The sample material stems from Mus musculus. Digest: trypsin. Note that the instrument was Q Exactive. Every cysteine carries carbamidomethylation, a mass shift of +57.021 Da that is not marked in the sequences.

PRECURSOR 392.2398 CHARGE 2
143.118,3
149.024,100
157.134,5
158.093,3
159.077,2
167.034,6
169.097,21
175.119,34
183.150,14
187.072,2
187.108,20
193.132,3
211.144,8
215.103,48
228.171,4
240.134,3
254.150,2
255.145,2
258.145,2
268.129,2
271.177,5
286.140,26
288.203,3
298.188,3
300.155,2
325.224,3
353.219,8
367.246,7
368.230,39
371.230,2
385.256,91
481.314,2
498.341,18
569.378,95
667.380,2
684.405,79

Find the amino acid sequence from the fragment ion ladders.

For the precursor at m/z 392.2398 in charge state 2+, the neutral mass is 782.465 Da.

The y-ion series, read from the C-terminus, with a start of 19.018 (water plus a proton):
y1 175.119: +156.101 = R
y2 288.203: +113.084 = L/I
y3 385.256: +97.053 = P
y4 498.341: +113.085 = L/I
y5 569.378: +71.037 = A
y6 684.405: +115.027 = D
Remaining mass between the last y ion and MH+: 99.07 = V

Take a proton (1.007) as the start and read the b series from the N-terminus:
b2 215.103: +214.096 = perhaps D + V (order unknown)
b3 286.140: +71.037 = A

VDAIPIR, calculated mass 782.465 Da, is the peptide that was matched. The masses do not tell L from I, so that choice is not read from the ladders.

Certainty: 99%
Fragment assignments:
158.093 → y1-17
159.077 → int DA-28
175.119 → y1
183.150 → int IP-28
187.072 → int DA
187.108 → a2
211.144 → int IP
215.103 → b2
258.145 → a3
268.129 → b3-18
271.177 → y2-17
286.140 → b3
288.203 → y2
300.155 → int DAI
367.246 → y3-18
368.230 → y3-17
385.256 → y3
481.314 → y4-17
498.341 → y4
569.378 → y5
667.380 → y6-17
684.405 → y6